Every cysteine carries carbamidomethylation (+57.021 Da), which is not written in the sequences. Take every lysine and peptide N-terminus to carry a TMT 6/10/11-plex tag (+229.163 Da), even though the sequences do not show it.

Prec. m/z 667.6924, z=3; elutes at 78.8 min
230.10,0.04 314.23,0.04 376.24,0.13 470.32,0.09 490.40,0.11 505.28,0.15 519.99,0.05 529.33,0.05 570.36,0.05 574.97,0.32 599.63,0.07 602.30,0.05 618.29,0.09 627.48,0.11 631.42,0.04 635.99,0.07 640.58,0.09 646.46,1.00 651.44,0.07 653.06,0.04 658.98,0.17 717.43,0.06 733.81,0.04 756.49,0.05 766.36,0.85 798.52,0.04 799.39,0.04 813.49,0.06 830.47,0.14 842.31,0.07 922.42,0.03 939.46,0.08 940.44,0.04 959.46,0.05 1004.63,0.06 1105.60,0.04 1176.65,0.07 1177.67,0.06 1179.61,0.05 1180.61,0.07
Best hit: WEM(+15.99)IQAQELHNK
Estimated confidence: probable, 90%
Modified residues: oxidation on M3
Matched intensity: 34%
Bonds covered: 5 of 11
Organism: Homo sapiens
Measured neutral mass: 2000.055 Da
Peak annotations:
230.10,0.04[none] 314.23,0.04[y3^2] 376.24,0.13[y1] 470.32,0.09[none] 490.40,0.11[y2] 505.28,0.15[none] 519.99,0.05[none] 529.33,0.05[none] 570.36,0.05[none] 574.97,0.32[none] 599.63,0.07[none] 602.30,0.05[none] 618.29,0.09[none] 627.48,0.11[y3] 631.42,0.04[b8^2] 635.99,0.07[none] 640.58,0.09[none] 646.46,1.00[y9-18^2] 651.44,0.07[none] 653.06,0.04[none] 658.98,0.17[none] 717.43,0.06[none] 733.81,0.04[none] 756.49,0.05[b10^2] 766.36,0.85[none] 798.52,0.04[none] 799.39,0.04[none] 813.49,0.06[b11^2] 830.47,0.14[none] 842.31,0.07[none] 922.42,0.03[none] 939.46,0.08[none] 940.44,0.04[none] 959.46,0.05[none] 1004.63,0.06[b6] 1105.60,0.04[none] 1176.65,0.07[none] 1177.67,0.06[none] 1179.61,0.05[none] 1180.61,0.07[none]

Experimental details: This sample is of Homo sapiens origin. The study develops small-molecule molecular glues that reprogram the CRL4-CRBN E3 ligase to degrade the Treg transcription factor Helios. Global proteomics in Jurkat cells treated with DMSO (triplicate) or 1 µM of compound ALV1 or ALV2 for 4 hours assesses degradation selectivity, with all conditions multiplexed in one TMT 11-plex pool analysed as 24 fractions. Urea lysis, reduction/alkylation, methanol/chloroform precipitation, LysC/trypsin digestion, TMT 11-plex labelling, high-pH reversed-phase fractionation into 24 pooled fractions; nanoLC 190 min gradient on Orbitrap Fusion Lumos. The sample: run type: fraction series; strain: Jurkat; material: cells; health: T-cell acute lymphoblastic leukemia cell line; time: 4 hours; tmt channels: vehicle (DMSO) x3, ALV1 1 µM, ALV2 1 µM; fraction: 7. Enzyme used for proteolysis: trypsin. For these measurements the instrument was Orbitrap Fusion Lumos and fragmentation was done by CID. Expect fragment mass errors of up to 0.5 m/z.